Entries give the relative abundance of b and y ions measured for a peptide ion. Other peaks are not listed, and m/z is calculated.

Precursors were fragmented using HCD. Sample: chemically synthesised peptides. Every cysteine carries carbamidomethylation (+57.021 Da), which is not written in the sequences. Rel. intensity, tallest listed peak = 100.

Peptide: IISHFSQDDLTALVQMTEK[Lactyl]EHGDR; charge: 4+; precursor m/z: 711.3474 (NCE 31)
175.1190|68% [y1];
227.1754|20% [b2];
242.6168|3% [y4²⁺];
290.1459|2% [y2];
314.2074|7% [b3];
347.1674|35% [y3];
392.1768|41% [y9³⁺];
451.2664|14% [b4];
484.2263|35% [y4];
505.5804|13% [y12³⁺];
522.2413|34% [y8²⁺];
522.2433|34% [b9²⁺];
578.7853|11% [b10²⁺];
587.7615|15% [y9²⁺];
629.3091|16% [b11²⁺];
651.7908|19% [y10²⁺];
677.3214|6% [y17³⁺];
701.3250|54% [y11²⁺];
757.8670|18% [y12²⁺];
793.3856|30% [y13²⁺];
813.3849|26% [y6];
843.9094|2% [y14²⁺];
900.4515|12% [y15²⁺];
900.4535|12% [b16²⁺];
928.4523|30% [b8];
942.4276|18% [y7];
1015.4784|20% [y17²⁺];
1015.4986|3% [b18²⁺];
1043.4752|100% [y8];
1043.4792|100% [b9];
1156.5634|7% [b10];
1174.5157|32% [y9];
1257.6110|13% [b11];
1302.5743|30% [y10];
1328.6481|5% [b12];
1401.6427|7% [y11];
1441.7322|16% [b13]

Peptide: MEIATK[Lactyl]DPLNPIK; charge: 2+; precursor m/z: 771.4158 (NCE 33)
147.1128|14% [y1];
260.1969|6% [y2];
261.0904|100% [b2];
357.2496|40% [y3];
374.1744|22% [b3];
445.2115|6% [b4];
471.2926|17% [y4];
498.7899|2% [y8²⁺];
546.2592|2% [b5];
549.3137|6% [y9²⁺];
584.3766|2% [y5];
681.4294|73% [y6];
698.3630|3% [b12²⁺];
796.4564|30% [y7];
861.4022|3% [b7];
996.5724|19% [y8];
1071.5391|1% [b9];
1097.6201|35% [y9];
1168.6572|39% [y10];
1185.5820|1% [b10];
1281.7413|14% [y11];
1410.7838|2% [y12]

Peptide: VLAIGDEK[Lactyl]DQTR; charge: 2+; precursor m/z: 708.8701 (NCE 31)
175.1190|100% [y1];
213.1598|36% [b2];
276.1666|7% [y2];
284.1969|39% [b3];
397.2809|2% [b4];
404.2252|6% [y3];
510.7332|3% [y8²⁺];
519.2521|4% [y4];
567.2753|3% [y9²⁺];
571.2904|8% [b10²⁺];
602.7938|2% [y10²⁺];
719.3682|3% [y5];
848.4108|9% [y6];
963.4378|12% [y7];
1020.4592|50% [y8];
1133.5433|16% [y9];
1204.5804|23% [y10]

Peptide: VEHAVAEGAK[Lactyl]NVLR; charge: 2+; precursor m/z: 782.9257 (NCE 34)
175.1190|15% [y1];
229.1183|3% [b2];
288.2030|4% [y2];
366.1772|52% [b3];
387.2714|2% [y3];
437.2143|48% [b4];
501.3144|5% [y4];
536.2827|19% [b5];
607.3198|8% [b6];
668.8702|27% [y12²⁺];
701.4304|6% [y5];
733.3915|1% [y13²⁺];
736.3624|4% [b7];
772.4676|6% [y6];
793.3839|1% [b8];
829.4890|39% [y7];
864.4210|2% [b9];
958.5316|35% [y8];
1029.5687|100% [y9];
1064.5371|1% [b10];
1128.6372|85% [y10];
1178.5801|1% [b11];
1199.6743|68% [y11];
1336.7332|8% [y12]

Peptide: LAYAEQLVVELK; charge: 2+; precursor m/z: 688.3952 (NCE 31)
147.1128|100% [y1];
185.1284|91% [b2];
260.1969|52% [y2];
348.1918|41% [b3];
389.2395|23% [y3];
414.7631|10% [y7²⁺];
419.2289|29% [b4];
488.3079|54% [y4];
514.8030|2% [y9²⁺];
548.2715|17% [b5];
587.3763|29% [y5];
596.3346|11% [y10²⁺];
700.4603|23% [y6];
789.4141|20% [b7];
828.5189|39% [y7];
888.4825|35% [b8];
957.5615|28% [y8];
987.5510|3% [b9];
1028.5986|36% [y9];
1191.6620|28% [y10];
1262.6991|8% [y11]

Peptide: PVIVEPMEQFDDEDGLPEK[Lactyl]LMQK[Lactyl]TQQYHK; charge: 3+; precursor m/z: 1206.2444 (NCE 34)
147.1128|9% [y1];
197.1284|100% [b2];
284.1717|18% [y2];
310.2125|72% [b3];
409.2809|27% [b4];
447.2350|12% [y3];
538.3235|27% [b5];
703.3522|13% [y5];
804.3999|28% [y6];
901.9589|10% [y13²⁺];
1004.5160|29% [y7];
1132.5746|19% [y8];
1263.6150|37% [y9];
1285.6133|8% [b11];
1376.6991|17% [y10];
1802.9105|37% [y13]

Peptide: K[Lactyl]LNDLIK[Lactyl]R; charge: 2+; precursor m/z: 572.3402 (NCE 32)
175.1190|22% [y1];
314.2074|11% [b2];
375.2350|19% [y2];
428.2504|3% [b3];
488.3191|11% [y3];
601.4032|13% [y4];
656.3614|6% [b5];
716.4301|23% [y5];
830.4730|100% [y6];
943.5571|16% [y7]

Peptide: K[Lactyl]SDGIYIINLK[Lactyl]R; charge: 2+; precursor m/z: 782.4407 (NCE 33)
175.1190|11% [y1];
288.1554|13% [b2];
375.2350|6% [y2];
403.1823|12% [b3];
460.2038|15% [b4];
488.3191|6% [y3];
573.2878|5% [b5];
602.3621|24% [y4];
682.3826|1% [y11²⁺];
715.4461|37% [y5];
736.3512|3% [b6];
828.5302|34% [y6];
849.4352|1% [b7];
962.5193|1% [b8];
991.5935|100% [y7];
1104.6776|13% [y8];
1161.6990|25% [y9];
1276.7260|31% [y10];
1363.7579|24% [y11]

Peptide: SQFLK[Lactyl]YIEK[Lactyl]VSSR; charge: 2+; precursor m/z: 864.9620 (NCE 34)
175.1190|10% [y1];
216.0979|70% [b2];
262.1510|6% [y2];
349.1830|25% [y3];
363.1663|47% [b3];
448.2514|18% [y4];
476.2504|8% [b4];
627.3405|2% [y9²⁺];
641.3399|2% [b9²⁺];
648.3675|20% [y5];
676.3665|4% [b5];
777.4101|34% [y6];
839.4298|3% [b6];
890.4942|44% [y7];
952.5139|1% [b7];
1053.5575|100% [y8];
1253.6736|60% [y9];
1366.7577|29% [y10];
1513.8260|22% [y11]